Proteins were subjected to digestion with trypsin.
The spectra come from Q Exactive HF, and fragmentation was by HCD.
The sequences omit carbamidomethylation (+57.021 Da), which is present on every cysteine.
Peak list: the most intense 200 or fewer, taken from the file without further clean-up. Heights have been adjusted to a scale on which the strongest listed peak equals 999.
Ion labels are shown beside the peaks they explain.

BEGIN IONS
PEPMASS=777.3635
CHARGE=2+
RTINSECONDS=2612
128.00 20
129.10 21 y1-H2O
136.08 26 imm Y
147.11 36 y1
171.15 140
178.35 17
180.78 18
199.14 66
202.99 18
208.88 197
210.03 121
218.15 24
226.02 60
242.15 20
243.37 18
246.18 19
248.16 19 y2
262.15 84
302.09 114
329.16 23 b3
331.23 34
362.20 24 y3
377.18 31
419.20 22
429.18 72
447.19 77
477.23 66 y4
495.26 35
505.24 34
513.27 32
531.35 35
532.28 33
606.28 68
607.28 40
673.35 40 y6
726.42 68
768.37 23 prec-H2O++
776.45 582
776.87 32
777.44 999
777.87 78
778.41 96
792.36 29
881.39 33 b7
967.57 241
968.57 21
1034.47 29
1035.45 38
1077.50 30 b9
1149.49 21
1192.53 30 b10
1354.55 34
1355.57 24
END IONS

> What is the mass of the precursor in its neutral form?
1552.712 Da. Working: subtract the proton mass 1.00728 from the m/z, then multiply by 2.

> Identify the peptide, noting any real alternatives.
RGDEPYYPVN[+0.9840]NTK
Conf.: near certain